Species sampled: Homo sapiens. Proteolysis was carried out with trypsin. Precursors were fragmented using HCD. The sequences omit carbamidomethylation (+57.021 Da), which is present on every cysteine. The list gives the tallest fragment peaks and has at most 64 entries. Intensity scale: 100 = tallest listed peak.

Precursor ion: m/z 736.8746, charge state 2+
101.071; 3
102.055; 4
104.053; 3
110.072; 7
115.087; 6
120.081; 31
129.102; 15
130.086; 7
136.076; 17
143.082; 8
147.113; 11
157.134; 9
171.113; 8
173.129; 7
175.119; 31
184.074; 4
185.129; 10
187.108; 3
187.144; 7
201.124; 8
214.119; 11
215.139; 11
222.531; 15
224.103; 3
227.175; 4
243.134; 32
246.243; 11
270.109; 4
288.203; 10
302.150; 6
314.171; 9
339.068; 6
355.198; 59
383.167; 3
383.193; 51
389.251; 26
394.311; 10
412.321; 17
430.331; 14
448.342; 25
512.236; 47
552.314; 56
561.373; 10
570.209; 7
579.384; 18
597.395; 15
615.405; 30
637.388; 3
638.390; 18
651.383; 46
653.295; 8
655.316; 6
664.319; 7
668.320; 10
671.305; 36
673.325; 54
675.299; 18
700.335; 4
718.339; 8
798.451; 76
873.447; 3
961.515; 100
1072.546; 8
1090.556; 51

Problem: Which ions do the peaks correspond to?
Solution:
imm Q: 101.071
imm E: 102.055
imm F: 120.081
imm Y: 136.076
int AL-28: 157.134
y1: 175.119
int AL: 185.129
int TI-28: 187.144
int TI: 215.139
int LE: 243.134
b3: 270.109
y2: 288.203
int ALE: 314.171
a4: 355.198
b4: 383.193
y3: 389.251
b5: 512.236
y4: 552.314
y5: 651.383
b6: 675.299
y6: 798.451
y7: 961.515
y8-18: 1072.546
y8: 1090.556

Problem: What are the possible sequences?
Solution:
1. [Gln->pyro-Glu]-QSALEYFVYTIR (99%)